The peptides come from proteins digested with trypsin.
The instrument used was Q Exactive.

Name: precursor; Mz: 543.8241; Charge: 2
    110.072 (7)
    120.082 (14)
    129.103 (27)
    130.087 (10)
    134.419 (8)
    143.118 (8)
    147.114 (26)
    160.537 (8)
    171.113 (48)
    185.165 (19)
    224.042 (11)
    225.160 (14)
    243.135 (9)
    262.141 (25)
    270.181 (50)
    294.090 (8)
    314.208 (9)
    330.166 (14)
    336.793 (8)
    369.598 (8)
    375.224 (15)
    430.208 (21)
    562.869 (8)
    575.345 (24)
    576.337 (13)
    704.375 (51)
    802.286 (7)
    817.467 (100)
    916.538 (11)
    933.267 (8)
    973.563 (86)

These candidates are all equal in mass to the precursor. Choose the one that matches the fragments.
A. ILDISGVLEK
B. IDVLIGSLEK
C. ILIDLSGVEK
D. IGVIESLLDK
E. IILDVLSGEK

D - IGVIESLLDK.

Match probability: 99%
Matched peaks:
y7: 817.467
y9: 973.563
y6: 704.375
b3: 270.181
b2: 171.113
y1-H2O: 129.103
y1: 147.114
y2: 262.141
y5: 575.345
y3: 375.224
internal-IES: 330.166
y8: 916.538
y1-NH3: 130.087
internal-SLL: 314.208
internal-IE: 243.135
a2: 143.118